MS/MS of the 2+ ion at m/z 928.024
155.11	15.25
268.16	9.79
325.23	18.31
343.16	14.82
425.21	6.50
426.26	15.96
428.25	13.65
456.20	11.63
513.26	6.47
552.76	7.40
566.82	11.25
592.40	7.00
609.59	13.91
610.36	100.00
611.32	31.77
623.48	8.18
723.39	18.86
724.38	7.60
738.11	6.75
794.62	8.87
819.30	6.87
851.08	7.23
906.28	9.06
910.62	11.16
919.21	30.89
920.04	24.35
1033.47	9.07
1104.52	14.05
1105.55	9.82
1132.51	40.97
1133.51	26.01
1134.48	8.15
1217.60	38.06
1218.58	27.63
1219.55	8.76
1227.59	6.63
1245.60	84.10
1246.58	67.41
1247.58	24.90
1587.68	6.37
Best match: R(+10)EEK(+8)EETLVIPSTGIK(+8)
Estimated confidence: almost certain
Theoretical neutral mass: 1854.0309 Da
Matched intensity: 76%
Assigned peaks:
155.11 → y1
268.16 → y2 or a2
325.23 → y3
425.21 → b3
426.26 → y4
513.26 → y5
566.82 → b9++
592.40 → y6-H2O
610.36 → y6
611.32 → y6 isotope
623.48 → b10++
723.39 → y7
724.38 → y7 isotope
794.62 → b14++
819.30 → b6
851.08 → b15++
919.21 → prec-H2O++
1033.47 → b8
1104.52 → a9
1132.51 → b9
1133.51 → b9 isotope
1217.60 → a10
1227.59 → b10-H2O
1245.60 → b10
1246.58 → b10 isotope
1587.68 → b14

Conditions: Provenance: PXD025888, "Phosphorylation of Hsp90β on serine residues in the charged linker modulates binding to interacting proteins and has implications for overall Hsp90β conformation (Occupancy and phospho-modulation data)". Species of origin: Homo sapiens. MS used: Orbitrap Fusion. Fragments were measured at unit resolution, so match them within 0.5 m/z.